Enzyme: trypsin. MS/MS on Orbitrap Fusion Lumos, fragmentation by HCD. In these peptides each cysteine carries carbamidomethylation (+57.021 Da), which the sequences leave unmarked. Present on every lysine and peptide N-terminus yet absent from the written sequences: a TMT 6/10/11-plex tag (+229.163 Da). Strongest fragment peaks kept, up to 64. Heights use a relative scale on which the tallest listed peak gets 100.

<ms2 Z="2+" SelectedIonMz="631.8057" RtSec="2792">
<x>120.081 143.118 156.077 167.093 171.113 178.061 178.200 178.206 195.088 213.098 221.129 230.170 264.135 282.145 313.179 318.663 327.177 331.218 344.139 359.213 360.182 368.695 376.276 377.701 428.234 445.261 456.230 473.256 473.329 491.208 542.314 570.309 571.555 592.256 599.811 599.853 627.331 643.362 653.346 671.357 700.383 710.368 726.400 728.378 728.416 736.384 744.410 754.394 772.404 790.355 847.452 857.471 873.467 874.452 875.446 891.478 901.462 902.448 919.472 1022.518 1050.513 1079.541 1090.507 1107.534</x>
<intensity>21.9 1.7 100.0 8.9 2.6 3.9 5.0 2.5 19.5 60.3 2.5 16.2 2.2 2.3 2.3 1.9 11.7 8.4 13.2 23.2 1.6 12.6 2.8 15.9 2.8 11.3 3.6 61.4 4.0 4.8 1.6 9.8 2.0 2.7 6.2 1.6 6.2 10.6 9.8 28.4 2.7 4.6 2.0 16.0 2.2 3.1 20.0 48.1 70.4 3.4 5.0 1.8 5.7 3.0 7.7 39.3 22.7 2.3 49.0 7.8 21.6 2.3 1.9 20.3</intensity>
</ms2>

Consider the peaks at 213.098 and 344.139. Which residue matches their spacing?
The distance between the peaks is 131.041, which fits the residue mass of methionine (M), 131.040.

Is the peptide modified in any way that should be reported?
The answer is no.

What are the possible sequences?
ENPTTFMGH
Conf.: secure, 99%

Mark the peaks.
156.077 → y1
772.404 → b5
473.256 → b2
213.098 → y2
919.472 → b6
754.394 → b5-H2O
891.478 → a6
671.357 → b4
359.213 → b1
901.462 → b6-H2O
120.081 → immonium F
1050.513 → b7
1107.534 → b8
744.410 → a5
195.088 → y2-H2O
230.170 → whole tag
344.139 → y3
445.261 → a2
643.362 → a4
653.346 → b4-H2O
570.309 → b3
331.218 → a1
1022.518 → a7
491.208 → y4
456.230 → b2-NH3
790.355 → y7
592.256 → y5
1079.541 → a8
902.448 → b6-NH3
1090.507 → b8-NH3
542.314 → a3

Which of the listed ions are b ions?
b1, b2, b3, b4, b5, b6, b7 and b8.

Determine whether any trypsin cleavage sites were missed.
It has none.

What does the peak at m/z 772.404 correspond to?
The peak at m/z 772.404 is the ion b5, which here means the first 5 residues (ENPTT), charge 1+.